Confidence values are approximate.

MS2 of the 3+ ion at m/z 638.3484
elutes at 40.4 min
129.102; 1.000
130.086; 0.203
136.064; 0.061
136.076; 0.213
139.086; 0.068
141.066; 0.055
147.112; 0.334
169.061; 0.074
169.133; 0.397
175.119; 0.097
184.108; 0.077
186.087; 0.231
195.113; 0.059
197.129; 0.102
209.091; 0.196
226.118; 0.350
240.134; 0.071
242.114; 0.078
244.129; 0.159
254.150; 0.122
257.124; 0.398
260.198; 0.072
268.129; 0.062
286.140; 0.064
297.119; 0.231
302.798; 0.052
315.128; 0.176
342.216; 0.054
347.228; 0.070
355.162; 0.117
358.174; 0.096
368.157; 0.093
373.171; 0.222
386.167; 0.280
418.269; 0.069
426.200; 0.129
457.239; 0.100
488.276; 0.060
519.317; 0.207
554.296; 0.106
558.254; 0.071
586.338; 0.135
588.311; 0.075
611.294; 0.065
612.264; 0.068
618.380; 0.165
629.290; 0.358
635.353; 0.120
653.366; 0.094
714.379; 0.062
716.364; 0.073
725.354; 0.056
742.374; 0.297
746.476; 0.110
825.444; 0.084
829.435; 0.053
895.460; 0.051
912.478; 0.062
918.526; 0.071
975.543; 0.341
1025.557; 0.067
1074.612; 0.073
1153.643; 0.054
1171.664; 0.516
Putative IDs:
1. DKEGQAIPVGGDKVTASIK, 99%
Mods: none
Formula: C82H141N23O29
Calculated monoisotopic mass: 1912.0266 Da
Precursor error: -1.7 ppm
Matched intensity: 77%
Backbone bonds with an ion: 15 of 18
Protein: Calponin-homology (CH) domain-containing protein (PROFUN_04164, A0A2P6NVT1)
Organism: Planoprotostelium fungivorum
Interpreted peaks: {"129.102": "y1-H2O", "1171.664": "y12", "257.124": "internal-GQA", "169.133": "internal-PV-CO", "629.290": "b6", "226.118": "b2-H2O", "975.543": "y10", "147.112": "y1", "742.374": "b7", "386.167": "internal-EGQA", "297.119": "internal-EGQ-H2O", "186.087": "internal-GQ", "373.171": "b3", "519.317": "y5", "130.086": "y1-NH3", "315.128": "internal-EGQ", "618.380": "y6", "244.129": "b2", "586.338": "y12(2+)", "426.200": "internal-PVGGD", "254.150": "internal-PVG", "355.162": "b3-H2O", "746.476": "y7", "554.296": "internal-PVGGDK", "197.129": "internal-PV", "358.174": "internal-GGDK", "1074.612": "y11", "260.198": "y2", "918.526": "y9", "558.254": "b5", "347.228": "y3", "418.269": "y4", "612.264": "b6-NH3", "714.379": "a7", "488.276": "y10(2+)", "725.354": "b7-NH3", "1153.643": "y12-H2O"}

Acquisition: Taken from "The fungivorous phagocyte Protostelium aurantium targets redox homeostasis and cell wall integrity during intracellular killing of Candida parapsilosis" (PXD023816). The study's record names Lodderomyces parapsilosis and Planoprotostelium fungivorum. Sample conditions: material: amoeba trophozoite cytoplasmic granules; medium: 2 mM phosphate buffer with Candida parapsilosis as food; extract: 2% acetic acid extract of membrane pellet, 10 kDa concentrated. The protein sample was treated with trypsin for digestion. The mass spectrometer used for acquisition was Q Exactive HF.